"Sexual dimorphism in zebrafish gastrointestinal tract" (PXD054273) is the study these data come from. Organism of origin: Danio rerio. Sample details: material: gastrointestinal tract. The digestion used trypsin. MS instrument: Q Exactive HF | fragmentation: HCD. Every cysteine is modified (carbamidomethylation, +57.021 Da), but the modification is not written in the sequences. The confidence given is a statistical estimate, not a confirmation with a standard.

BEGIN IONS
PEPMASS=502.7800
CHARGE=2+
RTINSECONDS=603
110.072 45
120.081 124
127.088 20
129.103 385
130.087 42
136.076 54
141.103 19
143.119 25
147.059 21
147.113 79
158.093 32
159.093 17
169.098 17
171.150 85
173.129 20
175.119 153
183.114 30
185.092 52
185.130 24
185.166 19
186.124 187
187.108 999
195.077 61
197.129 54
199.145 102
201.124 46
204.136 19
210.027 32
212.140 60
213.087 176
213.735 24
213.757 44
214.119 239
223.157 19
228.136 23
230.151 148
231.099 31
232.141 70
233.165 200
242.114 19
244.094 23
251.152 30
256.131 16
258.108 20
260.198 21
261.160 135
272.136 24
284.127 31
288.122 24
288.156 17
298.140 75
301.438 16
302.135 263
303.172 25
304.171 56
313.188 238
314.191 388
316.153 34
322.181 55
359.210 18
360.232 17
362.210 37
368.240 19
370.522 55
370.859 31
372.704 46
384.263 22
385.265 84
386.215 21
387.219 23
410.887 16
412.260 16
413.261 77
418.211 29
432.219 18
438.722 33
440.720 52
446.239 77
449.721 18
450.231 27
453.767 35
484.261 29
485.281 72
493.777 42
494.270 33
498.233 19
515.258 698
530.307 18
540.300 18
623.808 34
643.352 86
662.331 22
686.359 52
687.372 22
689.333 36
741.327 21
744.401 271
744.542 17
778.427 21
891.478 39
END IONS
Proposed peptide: LFTKPGEGR
Reliability: firm, 99%
PTMs: none; Elemental formula: C45H73N13O13; Monoisotopic mass: 1003.5451 Da; Observed mass: 1003.545 Da
Assignments:
imm(F)	120.081
y1-17	158.093
y1	175.119
y2	232.141
a2	233.165
int GEG	244.094
b2	261.160
int PGE	284.127
y6^2	322.181
b3	362.210
y7^2	372.704
b7^2	387.219
y4	418.211
y8^2	446.239
precursor-18^2	493.777
precursor-17^2	494.270
y5-17	498.233
y5	515.258
y6	643.352
y7	744.401
y8	891.478